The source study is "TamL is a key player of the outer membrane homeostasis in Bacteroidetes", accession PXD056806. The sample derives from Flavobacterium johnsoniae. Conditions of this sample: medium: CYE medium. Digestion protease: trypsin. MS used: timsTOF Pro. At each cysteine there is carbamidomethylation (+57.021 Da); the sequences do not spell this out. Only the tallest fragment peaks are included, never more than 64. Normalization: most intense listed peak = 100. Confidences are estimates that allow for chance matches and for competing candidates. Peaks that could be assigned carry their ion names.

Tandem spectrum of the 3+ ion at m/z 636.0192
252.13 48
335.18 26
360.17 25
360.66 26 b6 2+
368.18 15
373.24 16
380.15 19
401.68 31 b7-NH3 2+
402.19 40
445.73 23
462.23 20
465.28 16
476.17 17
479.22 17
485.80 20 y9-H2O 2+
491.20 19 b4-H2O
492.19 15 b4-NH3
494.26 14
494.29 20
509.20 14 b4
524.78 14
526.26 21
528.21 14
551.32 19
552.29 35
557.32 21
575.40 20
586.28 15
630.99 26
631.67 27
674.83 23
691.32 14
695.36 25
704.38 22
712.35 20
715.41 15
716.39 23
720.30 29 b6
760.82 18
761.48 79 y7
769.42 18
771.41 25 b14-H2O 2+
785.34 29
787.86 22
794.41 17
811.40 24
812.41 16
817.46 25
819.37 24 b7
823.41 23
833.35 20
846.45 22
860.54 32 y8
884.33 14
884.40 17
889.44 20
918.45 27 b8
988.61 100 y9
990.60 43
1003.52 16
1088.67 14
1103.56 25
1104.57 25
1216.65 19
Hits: {"QQHDPNVVQVSTLLSIK": 0.90}
Molecular formula: C83H140N24O27
Calculated monoisotopic mass: 1905.0320 Da
Cleavages seen: 6 of 16
Species: Flavobacterium johnsoniae
Order not fixed by the main ion series: Q1-D4, P5-N6, S11-K17